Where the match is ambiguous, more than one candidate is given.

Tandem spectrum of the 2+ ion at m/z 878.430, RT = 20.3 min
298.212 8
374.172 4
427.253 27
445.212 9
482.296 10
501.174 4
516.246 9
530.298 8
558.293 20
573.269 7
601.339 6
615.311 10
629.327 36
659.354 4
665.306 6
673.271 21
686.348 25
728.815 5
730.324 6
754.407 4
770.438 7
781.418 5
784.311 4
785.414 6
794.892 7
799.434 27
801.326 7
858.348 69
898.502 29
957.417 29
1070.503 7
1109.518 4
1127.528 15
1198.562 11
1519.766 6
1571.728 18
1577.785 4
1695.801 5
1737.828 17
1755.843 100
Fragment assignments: y7 = 673.27; y8 = 801.33; y9 = 858.35; y10 = 957.42; y11 = 1070.50; y12 = 1127.53; y13 = 1198.56; y14^2+ = 665.31; y16 = 1571.73; b3 = 298.21; b4 = 427.25; b5 = 558.29; b6 = 629.33; b7 = 686.35; b8 = 799.43; b9 = 898.50; b16 = 1519.77; y8-NH3 = 784.31; y12-H2O = 1109.52; b8-H2O = 781.42; b17-H2O^2+ = 794.89; a5 = 530.30; a6 = 601.34; p = 1755.84; int LEM = 374.17; int LEMA = 445.21
Possible identities: {"ALLEMAGLVGQHQGGGSM": "99%"}
Formula: C73H122N22O24S2
Intensity explained: 84%
Backbone bonds with an ion: 11 of 17
Source protein: Restriction of telomere capping protein 5 (RTC5, Q12108)
Observed mass: 1754.845 Da
Order taken from the database: A1-L2, H12-G16, S17-M18

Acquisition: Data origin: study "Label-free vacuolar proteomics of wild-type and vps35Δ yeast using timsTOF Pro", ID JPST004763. Biological source: Saccharomyces cerevisiae. Recorded for this sample: strain: BY4741; material: isolated vacuoles; genotype: vps35 deletion; time: stationary phase. The proteins were cleaved with trypsin. Measured on timsTOF Pro.